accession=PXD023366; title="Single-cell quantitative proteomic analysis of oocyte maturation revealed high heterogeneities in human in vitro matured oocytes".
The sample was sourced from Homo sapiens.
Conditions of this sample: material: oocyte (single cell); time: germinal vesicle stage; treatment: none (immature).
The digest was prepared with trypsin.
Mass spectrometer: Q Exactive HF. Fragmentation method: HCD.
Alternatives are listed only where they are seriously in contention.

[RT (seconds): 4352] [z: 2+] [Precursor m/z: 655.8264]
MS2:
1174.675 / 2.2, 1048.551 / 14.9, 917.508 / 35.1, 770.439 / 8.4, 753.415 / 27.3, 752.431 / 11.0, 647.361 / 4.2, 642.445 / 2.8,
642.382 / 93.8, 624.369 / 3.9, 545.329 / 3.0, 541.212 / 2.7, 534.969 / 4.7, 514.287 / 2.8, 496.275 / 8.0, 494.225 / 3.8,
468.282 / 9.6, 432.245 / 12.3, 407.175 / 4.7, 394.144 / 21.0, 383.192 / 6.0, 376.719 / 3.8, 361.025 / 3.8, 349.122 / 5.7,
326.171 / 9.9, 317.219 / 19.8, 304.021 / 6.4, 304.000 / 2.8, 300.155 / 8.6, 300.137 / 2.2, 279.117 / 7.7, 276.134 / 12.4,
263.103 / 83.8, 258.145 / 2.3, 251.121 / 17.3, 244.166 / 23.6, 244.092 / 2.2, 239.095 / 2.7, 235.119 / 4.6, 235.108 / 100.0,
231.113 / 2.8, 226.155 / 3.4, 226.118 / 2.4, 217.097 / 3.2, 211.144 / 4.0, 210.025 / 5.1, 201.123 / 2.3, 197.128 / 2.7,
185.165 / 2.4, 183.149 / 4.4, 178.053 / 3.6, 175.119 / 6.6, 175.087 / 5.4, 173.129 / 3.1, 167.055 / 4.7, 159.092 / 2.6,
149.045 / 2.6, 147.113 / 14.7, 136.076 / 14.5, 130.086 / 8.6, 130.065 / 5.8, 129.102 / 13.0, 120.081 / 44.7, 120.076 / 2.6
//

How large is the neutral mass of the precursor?
From (m/z − 1.00728) × 2 we get 1309.638 Da.

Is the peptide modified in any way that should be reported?
No, there is none to report.

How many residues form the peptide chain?
11 residues in total.

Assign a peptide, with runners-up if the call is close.
DFMFQPLDGLK (0.99)

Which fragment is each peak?
120.08 (immonium F), 129.10 (y1-H2O), 130.09 (y1-NH3), 147.11 (y1), 183.15 (internal-PL-CO), 211.14 (internal-PL), 226.12 (internal-QP), 235.11 (a2), 251.12 (internal-FM-CO), 263.10 (b2), 276.13 (internal-FQ), 279.12 (internal-FM), 317.22 (y3), 326.17 (internal-PLD), 376.72 (y7-H2O++), 383.19 (internal-PLDG), 394.14 (b3), 407.18 (internal-MFQ), 432.25 (y4), 496.28 (internal-PLDGL), 541.21 (b4), 545.33 (y5), 624.37 (y6-H2O), 642.38 (y6), 752.43 (y7-H2O), 753.42 (y7-NH3), 770.44 (y7), 917.51 (y8), 1048.55 (y9)

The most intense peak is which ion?
Ion a2 is the peak at m/z 235.108: the first 2 residues (DF), charge 1+, minus CO.